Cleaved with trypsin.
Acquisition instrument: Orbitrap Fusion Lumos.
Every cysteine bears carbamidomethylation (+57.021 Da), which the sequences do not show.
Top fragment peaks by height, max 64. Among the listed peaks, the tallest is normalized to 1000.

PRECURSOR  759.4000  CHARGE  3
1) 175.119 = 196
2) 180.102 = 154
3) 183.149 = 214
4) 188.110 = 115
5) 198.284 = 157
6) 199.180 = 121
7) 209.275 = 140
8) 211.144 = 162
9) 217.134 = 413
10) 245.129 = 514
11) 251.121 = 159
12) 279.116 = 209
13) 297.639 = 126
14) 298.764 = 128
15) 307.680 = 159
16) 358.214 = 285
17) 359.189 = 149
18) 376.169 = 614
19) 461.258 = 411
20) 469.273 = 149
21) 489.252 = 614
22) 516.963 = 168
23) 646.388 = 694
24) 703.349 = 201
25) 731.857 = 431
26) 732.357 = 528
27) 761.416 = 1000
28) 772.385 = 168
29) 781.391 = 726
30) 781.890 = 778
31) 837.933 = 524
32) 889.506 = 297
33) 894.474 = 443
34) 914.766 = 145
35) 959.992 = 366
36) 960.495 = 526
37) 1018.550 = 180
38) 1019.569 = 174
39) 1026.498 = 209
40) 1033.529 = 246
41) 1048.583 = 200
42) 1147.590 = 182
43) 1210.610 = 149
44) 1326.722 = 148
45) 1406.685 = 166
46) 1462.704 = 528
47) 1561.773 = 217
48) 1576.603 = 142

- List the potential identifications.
    IPFMLIVGEEEEKN(+0.98)GTISIR: 99%

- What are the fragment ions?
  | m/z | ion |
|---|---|
| 175.12 | y1 |
| 646.39 | y6 |
| 761.42 | y7 |
| 889.51 | y8 |
| 1018.55 | y9 |
| 1147.59 | y10 |
| 703.35 | y12++ |
| 1462.70 | y13 |
| 731.86 | y13++ |
| 1561.77 | y14 |
| 781.39 | y14++ |
| 837.93 | y15++ |
| 894.47 | y16++ |
| 959.99 | y17++ |
| 1033.53 | y18++ |
| 211.14 | b2 |
| 358.21 | b3 |
| 489.25 | b4 |
| 772.39 | y14-H2O++ |
| 183.15 | a2 |
| 461.26 | a4 |
| 217.13 | int(PF-CO) |
| 245.13 | int(PF) |
| 251.12 | int(FM-CO) |
| 279.12 | int(FM) |
| 376.17 | int(PFM) |
| 732.36 | y13++ isotope |
| 781.89 | y14++ isotope |
| 960.50 | y17++ isotope |

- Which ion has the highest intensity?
  Ion: y7. m/z: 761.416. Corresponds to the last 7 residues (NGTISIR), charge 1+.

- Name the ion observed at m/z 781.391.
  m/z 781.391 represents y14++, namely the last 14 residues (VGEEEEKNGTISIR), charge 2+.

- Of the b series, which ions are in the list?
  b2, b3 and b4.

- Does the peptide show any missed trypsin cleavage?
  1, C-terminal to K13.